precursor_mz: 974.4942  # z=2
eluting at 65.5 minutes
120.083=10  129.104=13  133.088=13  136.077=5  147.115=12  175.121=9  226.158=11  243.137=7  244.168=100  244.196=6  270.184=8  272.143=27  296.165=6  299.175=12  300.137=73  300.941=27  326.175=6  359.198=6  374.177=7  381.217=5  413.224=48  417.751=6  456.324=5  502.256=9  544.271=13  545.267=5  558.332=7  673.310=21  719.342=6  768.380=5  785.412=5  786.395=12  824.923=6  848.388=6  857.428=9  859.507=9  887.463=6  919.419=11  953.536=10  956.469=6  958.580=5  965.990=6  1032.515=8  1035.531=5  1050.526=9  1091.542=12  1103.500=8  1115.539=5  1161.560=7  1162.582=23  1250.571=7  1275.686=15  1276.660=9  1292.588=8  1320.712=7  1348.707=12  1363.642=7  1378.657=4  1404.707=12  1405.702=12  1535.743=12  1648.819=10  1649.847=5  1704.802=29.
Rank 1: (+26.02)-SWLMELAEEQFAKDPK (85%); something else (15%)
Modifications: an acetaldehyde adduct on the N-terminus
Cleavages seen: 11 of 15
Residues the ladder does not order: S1-W2, Q10-F11, A12-K13
Identified fragments: imm F (120.083), y1-18 (129.104), y1 (147.115), y2-18 (226.158), internal EL (243.137), y2 (244.168), a2 (272.143), b2 (300.137), y3 (359.198), internal LME (374.177), b3 (413.224), b4 (544.271), y5 (558.332), b5 (673.310), y13^2 (768.380), b6 (786.395), y14^2 (824.923), b7 (857.428), p-17^2 (965.990), y9 (1091.542), b9 (1115.539), y10 (1162.582), y11 (1275.686), y12 (1404.707), y12 13C (1405.702), y13 (1535.743), y14 (1648.819), b14 (1704.802)

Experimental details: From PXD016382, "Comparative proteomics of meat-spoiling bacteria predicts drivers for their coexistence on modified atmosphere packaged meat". Digestion of the proteins employed trypsin. Instrument: Q Exactive HF-X, HCD.